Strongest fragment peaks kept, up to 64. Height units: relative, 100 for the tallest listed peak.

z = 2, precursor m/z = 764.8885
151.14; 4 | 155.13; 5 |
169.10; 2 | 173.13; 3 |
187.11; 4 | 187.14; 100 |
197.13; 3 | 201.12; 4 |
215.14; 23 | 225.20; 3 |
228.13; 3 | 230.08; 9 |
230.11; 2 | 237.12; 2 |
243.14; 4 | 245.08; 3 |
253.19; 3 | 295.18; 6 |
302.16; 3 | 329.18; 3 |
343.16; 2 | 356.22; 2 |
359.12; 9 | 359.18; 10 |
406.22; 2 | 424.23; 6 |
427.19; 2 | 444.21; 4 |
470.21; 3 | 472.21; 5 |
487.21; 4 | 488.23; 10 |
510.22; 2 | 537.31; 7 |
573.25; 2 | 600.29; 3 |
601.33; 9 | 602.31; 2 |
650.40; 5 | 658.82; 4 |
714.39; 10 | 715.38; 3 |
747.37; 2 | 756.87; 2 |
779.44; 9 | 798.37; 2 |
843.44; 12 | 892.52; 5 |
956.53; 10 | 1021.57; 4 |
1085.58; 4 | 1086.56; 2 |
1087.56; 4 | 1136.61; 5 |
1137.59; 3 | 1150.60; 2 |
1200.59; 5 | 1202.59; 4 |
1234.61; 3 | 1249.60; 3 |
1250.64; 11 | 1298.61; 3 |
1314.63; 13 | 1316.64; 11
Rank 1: TLNDELEIIEGM[Oxidation]K[Label:13C(6)15N(2)]
Est. probability: 99%
Runners-up: -
Error: +2.8 ppm; Backbone bonds with an ion: 10 of 12; From protein: 60 kDa heat shock protein, mitochondrial (HSPD1, P10809); Residues: 206-218; Order taken from the database: T1-L2
Identified fragments:
187.14,a(2)
215.14,b(2)
1314.63,y(11)
843.44,y(7)
1250.64,y(11)-CH4SO
359.18,y(3)
714.39,y(6)
956.53,y(8)
488.23,y(4)
359.12,NDE internal
779.44,y(7)-CH4SO
230.08,ND internal
537.31,y(5)-CH4SO
295.18,y(3)-CH4SO
424.23,y(4)-CH4SO
892.52,y(8)-CH4SO
1200.59,y(10)
650.40,y(6)-CH4SO
155.13,y(1)
472.21,LNDE internal
444.21,b(4)
243.14,EL internal
1085.58,y(9)
1021.57,y(9)-CH4SO
487.21,DELE internal
197.13,b(2)-H2O
470.21,y(4)-H2O
228.13,LN internal
329.18,b(3)
302.16,y(2)
245.08,DE internal
356.22,LEI internal
343.16,LND internal
573.25,b(5)
427.19,b(4)-NH3

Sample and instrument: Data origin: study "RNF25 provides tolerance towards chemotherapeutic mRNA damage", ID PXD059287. The sample was obtained from Homo sapiens. The sample: strain: HAP1; material: cells; dose: 5 µM; time: 4 hours; extract: diGly (ubiquitin remnant) peptide enrichment. Protease used: trypsin. Spectra from Q Exactive Plus, fragmentation method HCD.